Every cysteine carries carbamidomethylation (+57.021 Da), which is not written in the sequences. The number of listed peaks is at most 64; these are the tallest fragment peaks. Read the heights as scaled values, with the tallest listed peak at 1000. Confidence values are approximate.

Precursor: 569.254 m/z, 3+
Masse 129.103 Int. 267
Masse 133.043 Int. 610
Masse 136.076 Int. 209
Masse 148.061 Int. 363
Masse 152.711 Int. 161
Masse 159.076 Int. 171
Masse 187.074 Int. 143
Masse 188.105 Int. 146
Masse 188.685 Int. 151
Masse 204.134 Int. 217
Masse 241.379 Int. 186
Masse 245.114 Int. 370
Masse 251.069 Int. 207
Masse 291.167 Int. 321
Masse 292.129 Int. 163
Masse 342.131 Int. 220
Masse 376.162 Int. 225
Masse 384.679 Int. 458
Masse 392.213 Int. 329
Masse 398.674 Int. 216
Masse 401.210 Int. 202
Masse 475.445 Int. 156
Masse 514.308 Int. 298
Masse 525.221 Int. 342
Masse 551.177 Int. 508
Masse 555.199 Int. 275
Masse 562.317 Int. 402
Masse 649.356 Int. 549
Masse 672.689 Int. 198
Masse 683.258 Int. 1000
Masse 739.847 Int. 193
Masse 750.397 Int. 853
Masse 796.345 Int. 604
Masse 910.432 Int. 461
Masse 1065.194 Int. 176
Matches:
* GACHEQICTSGLTSGK (90%)
Monoisotopic mass: 1704.7560 Da
Bonds covered: 9 of 15
Termini: one end was not made by the enzyme
Peak annotations: 204.134 [y2]; 291.167 [y3]; 392.213 [y4]; 562.317 [y6]; 649.356 [y7]; 750.397 [y8]; 910.432 [y9]; 555.199 [b5]; 683.258 [b6]; 342.131 [b6^2]; 796.345 [b7]; 398.674 [b7^2]; 129.103 [y1-H2O]; 133.043 [imm(C(cam))]

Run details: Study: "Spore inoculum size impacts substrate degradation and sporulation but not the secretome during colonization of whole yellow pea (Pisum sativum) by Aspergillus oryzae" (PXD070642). The study covers Lathyrus oleraceus and Aspergillus oryzae RIB40. The study asks how spore inoculum size affects solid-state fermentation of whole yellow pea by Aspergillus oryzae, grown for 7 days. Aqueous extracts of colonized peas from different inoculum sizes were compared by secretome proteomics, alongside enzyme assays, colonization, biomass loss and sporulation. Conditions of this sample: material: aqueous extract of colonized pea; time: 7 days; medium: whole yellow pea (solid-state fermentation). Protein cleavage by trypsin. For these measurements the instrument was Orbitrap Exploris 480.